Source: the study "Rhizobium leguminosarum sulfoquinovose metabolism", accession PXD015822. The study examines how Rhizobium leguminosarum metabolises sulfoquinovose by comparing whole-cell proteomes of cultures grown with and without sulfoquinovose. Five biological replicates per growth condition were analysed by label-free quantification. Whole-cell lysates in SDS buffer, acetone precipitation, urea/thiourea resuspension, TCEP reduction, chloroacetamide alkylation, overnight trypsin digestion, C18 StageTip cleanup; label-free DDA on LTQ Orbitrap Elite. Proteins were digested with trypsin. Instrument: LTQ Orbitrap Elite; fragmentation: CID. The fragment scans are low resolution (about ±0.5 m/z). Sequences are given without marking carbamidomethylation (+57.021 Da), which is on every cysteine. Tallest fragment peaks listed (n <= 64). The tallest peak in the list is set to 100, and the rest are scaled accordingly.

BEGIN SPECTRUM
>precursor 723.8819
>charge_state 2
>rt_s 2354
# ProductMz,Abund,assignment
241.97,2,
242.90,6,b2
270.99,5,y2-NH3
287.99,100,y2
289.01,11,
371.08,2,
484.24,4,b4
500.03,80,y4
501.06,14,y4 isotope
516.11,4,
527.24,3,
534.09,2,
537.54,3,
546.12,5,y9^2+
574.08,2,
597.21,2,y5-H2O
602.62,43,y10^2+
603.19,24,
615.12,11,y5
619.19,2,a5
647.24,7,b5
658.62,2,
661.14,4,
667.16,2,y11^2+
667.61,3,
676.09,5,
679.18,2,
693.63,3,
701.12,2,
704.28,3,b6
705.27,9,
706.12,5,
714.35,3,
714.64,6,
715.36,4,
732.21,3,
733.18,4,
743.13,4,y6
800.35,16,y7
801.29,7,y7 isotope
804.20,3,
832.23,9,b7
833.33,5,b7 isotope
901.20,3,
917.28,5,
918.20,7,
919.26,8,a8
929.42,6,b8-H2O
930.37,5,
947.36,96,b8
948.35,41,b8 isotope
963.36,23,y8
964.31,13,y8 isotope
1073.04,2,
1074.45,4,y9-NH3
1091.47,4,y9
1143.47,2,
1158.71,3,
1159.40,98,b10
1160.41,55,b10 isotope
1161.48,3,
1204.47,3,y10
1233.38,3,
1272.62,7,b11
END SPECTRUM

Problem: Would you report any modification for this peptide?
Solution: Nope.

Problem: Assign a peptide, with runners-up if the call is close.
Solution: IELQYGKDPDIR - 0.99